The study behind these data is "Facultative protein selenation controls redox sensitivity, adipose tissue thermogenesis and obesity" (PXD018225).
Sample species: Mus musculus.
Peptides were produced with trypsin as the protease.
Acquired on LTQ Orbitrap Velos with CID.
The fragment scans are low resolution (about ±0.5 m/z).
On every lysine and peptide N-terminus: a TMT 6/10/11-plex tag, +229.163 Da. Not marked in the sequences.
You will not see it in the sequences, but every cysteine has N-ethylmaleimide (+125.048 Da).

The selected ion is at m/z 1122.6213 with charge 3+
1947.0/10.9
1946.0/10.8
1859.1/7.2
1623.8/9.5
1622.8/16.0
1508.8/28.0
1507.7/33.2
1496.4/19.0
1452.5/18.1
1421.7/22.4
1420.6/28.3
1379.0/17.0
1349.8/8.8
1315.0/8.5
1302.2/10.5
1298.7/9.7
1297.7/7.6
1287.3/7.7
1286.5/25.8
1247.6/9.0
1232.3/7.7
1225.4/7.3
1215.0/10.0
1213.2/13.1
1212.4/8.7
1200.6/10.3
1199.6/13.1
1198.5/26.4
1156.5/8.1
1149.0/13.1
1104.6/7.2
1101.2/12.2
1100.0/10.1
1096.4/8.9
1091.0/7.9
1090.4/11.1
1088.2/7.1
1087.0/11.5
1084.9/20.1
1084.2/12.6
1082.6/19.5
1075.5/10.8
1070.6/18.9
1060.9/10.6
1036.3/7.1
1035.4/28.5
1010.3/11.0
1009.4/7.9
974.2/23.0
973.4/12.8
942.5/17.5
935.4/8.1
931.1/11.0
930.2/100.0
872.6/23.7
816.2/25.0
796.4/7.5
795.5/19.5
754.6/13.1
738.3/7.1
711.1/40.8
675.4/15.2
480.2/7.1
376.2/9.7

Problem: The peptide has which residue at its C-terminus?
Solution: Lysine, symbol K.

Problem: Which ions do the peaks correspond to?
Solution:
m/z 376.2: y1
m/z 738.3: y4
m/z 795.5: y5
m/z 942.5: y6
m/z 1070.6: y7
m/z 1198.5: y8
m/z 1297.7: y9
m/z 1507.7: y11
m/z 754.6: y11++
m/z 1622.8: y12
m/z 1946.0: y15
m/z 973.4: y15++
m/z 1009.4: y16++
m/z 480.2: b5++
m/z 1349.8: b9
m/z 675.4: b9++
m/z 1420.6: b10
m/z 711.1: b10++
m/z 816.2: b12++
m/z 872.6: b13++
m/z 1859.1: b14
m/z 930.2: b14++
m/z 1084.9: b17++
m/z 1149.0: b18++
m/z 1286.5: b20++
m/z 1315.0: b21++
m/z 1379.0: b22++
m/z 1452.5: b23++
m/z 1075.5: b17-H2O++
m/z 796.4: y5 M+1
m/z 1199.6: y8 M+1
m/z 1421.7: b10 M+1
m/z 1508.8: y11 M+1
m/z 1623.8: y12 M+1
m/z 1947.0: y15 M+1

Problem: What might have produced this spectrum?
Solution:
1. AKGEDTMSAAPLLDPIVQQFGQFSK: secure

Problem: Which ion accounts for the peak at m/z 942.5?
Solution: At m/z 942.5 the ion is y6, which denotes the last 6 residues (FGQFSK), charge 1+.

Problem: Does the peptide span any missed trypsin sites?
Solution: The peptide has 1, after K2.

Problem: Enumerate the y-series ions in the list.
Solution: y1, y4, y5, y6, y7, y8, y9, y11, y12, y15 and y16.